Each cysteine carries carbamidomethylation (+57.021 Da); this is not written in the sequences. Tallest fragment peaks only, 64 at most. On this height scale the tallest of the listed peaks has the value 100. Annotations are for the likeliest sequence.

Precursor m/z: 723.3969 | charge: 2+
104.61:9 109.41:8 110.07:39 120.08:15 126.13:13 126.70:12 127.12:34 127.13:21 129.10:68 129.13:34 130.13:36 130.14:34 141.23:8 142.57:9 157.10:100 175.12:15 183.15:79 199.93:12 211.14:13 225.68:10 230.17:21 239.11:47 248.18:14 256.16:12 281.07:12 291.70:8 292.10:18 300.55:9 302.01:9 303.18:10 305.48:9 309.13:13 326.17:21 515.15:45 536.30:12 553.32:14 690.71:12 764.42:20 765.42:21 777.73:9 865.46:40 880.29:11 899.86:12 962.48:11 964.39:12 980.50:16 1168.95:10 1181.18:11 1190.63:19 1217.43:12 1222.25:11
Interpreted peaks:
- 175.12: y1 +R
- 303.18: y2 +Q
- 553.32: y4 +HL
- 764.42: y6 +PN
- 865.46: y7 +T
- 980.50: y8 +D
- 1190.63: y10 +PI
- 157.10: b1 +[+43.0058]-L
- 256.16: b2 +V
- 962.48: y8-H2O
- 129.10: a1
- 326.17: PID internal
- 110.07: immonium H
Best match: [+43.0058]-LVPIDTPNHLQR, 0.99
Mods: carbamylation on the N-terminus; Precursor error: +0.4 ppm; Share of listed intensity explained: 36%; Organism: Homo sapiens; Stretches of unproven order: P3-I4, P7-N8, H9-L10

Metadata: Source species: Homo sapiens. Experimental condition: strain: U1810; material: lung cancer cell line cells; time: 32 h after transfection; method: TMT-10plex, HiRIEF, Q Exactive. The digest was prepared with trypsin. Which fragmentation method? HCD.